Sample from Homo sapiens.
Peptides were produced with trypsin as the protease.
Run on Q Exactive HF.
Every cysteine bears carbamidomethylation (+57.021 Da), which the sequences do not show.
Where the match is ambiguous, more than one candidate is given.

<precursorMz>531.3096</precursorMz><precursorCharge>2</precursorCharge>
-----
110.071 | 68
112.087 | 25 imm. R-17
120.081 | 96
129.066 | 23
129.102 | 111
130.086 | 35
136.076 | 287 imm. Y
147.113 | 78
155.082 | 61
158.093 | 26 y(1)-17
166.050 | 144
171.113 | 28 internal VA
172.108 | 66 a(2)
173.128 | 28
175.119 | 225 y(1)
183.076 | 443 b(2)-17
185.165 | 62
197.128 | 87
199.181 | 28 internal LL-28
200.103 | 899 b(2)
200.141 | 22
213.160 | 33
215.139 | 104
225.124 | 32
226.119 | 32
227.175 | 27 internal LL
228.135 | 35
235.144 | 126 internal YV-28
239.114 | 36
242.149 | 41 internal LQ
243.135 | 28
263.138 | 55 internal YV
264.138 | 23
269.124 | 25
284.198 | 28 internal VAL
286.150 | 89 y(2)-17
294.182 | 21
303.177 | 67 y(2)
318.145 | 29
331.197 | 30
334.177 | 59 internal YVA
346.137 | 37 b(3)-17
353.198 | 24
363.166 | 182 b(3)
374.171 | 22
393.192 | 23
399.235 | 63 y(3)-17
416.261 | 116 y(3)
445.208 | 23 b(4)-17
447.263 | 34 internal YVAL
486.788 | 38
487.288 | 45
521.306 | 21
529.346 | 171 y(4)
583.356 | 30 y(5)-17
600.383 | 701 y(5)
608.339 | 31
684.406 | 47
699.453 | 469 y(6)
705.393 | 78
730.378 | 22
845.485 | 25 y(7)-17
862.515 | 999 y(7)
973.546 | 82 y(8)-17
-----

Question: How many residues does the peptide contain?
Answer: Residues: 9.

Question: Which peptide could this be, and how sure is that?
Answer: AQYVALLQR
Confidence in the match: very high

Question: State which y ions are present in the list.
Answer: y1, y2, y3, y4, y5, y6 and y7.

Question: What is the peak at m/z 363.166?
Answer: m/z 363.166 represents b(3), namely the first 3 residues (AQY), charge 1+.